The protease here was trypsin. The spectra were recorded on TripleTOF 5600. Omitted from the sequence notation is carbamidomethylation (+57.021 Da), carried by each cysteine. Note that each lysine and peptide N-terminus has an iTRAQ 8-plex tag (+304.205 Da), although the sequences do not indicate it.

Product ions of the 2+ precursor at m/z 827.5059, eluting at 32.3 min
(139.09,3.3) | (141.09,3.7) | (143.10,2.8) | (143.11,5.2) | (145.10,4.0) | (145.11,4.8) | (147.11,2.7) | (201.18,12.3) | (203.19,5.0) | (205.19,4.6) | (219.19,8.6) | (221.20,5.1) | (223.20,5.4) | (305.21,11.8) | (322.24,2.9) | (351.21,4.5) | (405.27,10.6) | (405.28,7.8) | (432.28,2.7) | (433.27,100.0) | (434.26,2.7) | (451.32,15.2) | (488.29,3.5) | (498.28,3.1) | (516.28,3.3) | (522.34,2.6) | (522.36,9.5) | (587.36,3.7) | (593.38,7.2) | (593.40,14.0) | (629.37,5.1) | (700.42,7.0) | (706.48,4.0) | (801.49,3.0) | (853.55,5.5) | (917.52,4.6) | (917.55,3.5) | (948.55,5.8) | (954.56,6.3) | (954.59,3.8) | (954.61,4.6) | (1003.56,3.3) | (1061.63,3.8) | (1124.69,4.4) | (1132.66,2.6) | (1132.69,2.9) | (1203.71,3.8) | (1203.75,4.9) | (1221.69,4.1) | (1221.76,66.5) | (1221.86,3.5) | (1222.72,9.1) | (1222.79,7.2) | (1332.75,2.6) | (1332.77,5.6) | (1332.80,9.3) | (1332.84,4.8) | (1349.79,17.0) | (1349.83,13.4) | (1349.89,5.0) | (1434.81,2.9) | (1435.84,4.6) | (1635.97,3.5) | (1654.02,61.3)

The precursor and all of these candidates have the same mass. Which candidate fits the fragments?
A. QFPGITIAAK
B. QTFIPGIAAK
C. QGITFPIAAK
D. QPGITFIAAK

It's D: QPGITFIAAK. A count of matched b and y ions gives 10 for A, 10 for B, 10 for C and 15 for D.

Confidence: 99%
Fragment ions: y1 (451.32), y2 (522.36), y3 (593.40), y4 (706.48), y5 (853.55), y6 (954.59), y8 (1124.69), y9 (1221.76), b1 (433.27), b4 (700.42), b5 (801.49), b6 (948.55), b7 (1061.63), b8 (1132.66), b9 (1203.71), y9-18 (1203.75), a1 (405.27), parent (1654.02), int(PGITF) (516.28), int(PGITFI) (629.37), whole tag (305.21)